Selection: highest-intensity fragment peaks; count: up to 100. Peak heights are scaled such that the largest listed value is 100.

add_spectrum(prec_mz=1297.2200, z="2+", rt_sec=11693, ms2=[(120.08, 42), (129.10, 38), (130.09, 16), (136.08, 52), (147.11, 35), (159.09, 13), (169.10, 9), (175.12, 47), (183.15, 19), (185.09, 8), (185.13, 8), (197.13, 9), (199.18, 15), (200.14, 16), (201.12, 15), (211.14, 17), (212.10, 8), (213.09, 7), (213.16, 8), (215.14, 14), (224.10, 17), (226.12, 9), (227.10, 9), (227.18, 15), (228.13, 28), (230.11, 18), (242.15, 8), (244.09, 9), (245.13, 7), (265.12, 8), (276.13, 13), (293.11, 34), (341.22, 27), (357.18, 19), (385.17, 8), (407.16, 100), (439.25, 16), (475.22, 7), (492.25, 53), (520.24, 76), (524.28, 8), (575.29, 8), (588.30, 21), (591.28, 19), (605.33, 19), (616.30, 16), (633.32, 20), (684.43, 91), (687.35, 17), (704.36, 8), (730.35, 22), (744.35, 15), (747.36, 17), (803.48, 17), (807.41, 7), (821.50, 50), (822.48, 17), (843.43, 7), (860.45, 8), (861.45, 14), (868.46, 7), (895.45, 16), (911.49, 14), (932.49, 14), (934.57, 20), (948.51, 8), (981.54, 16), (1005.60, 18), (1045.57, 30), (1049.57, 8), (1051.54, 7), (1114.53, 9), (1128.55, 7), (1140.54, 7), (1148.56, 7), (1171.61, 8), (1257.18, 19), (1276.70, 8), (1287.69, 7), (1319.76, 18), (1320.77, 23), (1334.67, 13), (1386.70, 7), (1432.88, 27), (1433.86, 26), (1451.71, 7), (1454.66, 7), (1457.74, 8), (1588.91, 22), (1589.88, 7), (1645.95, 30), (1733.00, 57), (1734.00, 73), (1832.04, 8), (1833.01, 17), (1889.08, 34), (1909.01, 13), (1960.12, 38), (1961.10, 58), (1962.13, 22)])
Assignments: 129.10 = y1-18, 130.09 = y1-17, 136.08 = immonium Y, 147.11 = y1, 183.15 = PL-28 internal, 185.13 = IA internal, 199.18 = LI-28 internal, 200.14 = NL-28 internal, 201.12 = LS internal, 211.14 = PL internal, 213.16 = VL internal, 227.18 = LI internal, 228.13 = NL internal, 242.15 = IAG internal, 244.09 = EN internal, 265.12 = a2, 293.11 = b2, 341.22 = NLI internal, 357.18 = ENL internal, 407.16 = b3, 439.25 = PLDL internal, 492.25 = a4, 520.24 = b4, 605.33 = a5, 616.30 = b5-17, 633.32 = b5, 684.43 = y6, 704.36 = b6, 744.35 = b7-17, 803.48 = y7-18, 821.50 = y7, 843.43 = b8-17, 860.45 = b8, 861.45 = b8 M+1, 934.57 = y8, 1005.60 = y9, 1319.76 = y12, 1320.77 = y12 M+1, 1457.74 = b15-17, 1588.91 = y15, 1645.95 = y16, 1733.00 = y17, 1734.00 = y17 M+1, 1832.04 = y18, 1889.08 = y19, 1909.01 = b19, 1960.12 = y20
Shortlist:
#1 YENLIAGVSGGVLSNLALHPLDLVK isolated at M+1, strong, 90%
PTMs: none; Chemical formula: C118H194N30O35; Bonds covered: 15 of 24; Source protein: Solute carrier family 25 member 32 (SLC25A32, Q9H2D1); Observed mass: 2592.425 Da (M+1 peak)

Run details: Origin (species): Homo sapiens. Experimental condition: run type: fraction series; strain: HEK293; material: cells; dose: 250 µg peptide; fraction: 04. Protease: trypsin. Method used for fragmentation: HCD.